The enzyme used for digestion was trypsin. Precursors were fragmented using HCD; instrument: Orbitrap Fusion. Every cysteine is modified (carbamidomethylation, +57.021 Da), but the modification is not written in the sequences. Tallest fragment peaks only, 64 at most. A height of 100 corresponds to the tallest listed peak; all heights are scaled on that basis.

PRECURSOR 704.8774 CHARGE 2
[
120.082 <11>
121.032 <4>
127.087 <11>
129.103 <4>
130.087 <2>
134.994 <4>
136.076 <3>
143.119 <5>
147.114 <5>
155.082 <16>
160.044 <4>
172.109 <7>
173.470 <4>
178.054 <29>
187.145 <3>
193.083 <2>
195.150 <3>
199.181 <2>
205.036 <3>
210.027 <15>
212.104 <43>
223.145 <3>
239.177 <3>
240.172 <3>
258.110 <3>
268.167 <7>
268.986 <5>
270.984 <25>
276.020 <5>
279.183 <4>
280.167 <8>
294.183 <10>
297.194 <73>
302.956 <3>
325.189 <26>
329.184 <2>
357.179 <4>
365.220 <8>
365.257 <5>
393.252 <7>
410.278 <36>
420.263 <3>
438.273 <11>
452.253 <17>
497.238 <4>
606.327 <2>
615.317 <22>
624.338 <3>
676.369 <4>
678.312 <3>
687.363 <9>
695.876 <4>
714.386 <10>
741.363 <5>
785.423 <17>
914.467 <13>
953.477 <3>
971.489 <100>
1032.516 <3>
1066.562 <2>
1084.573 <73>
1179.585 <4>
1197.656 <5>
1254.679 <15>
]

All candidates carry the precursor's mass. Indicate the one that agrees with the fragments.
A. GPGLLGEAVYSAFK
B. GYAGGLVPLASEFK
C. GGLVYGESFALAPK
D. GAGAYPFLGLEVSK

Result: A, GPGLLGEAVYSAFK. b and y ions matched in the spectrum: 18 for A, 3 for B, 2 for C and 2 for D.

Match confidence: confident, 99%
Assignments:
* 120.082 = immonium F
* 127.087 = a2
* 129.103 = y1-H2O
* 130.087 = y1-NH3
* 136.076 = immonium Y
* 147.114 = y1
* 155.082 = b2
* 212.104 = b3
* 258.110 = internal GEA
* 268.167 = internal PGL
* 294.183 = y2
* 297.194 = a4
* 325.189 = b4
* 357.179 = internal GEAV
* 365.220 = y3
* 410.278 = a5
* 420.263 = b5-H2O
* 438.273 = b5
* 452.253 = y4
* 606.327 = b7-H2O
* 615.317 = y5
* 624.338 = b7
* 676.369 = y13(2+)
* 695.876 = precursor-H2O(2+)
* 714.386 = y6
* 785.423 = y7
* 914.467 = y8
* 953.477 = y9-H2O
* 971.489 = y9
* 1066.562 = y10-H2O
* 1084.573 = y10
* 1197.656 = y11
* 1254.679 = y12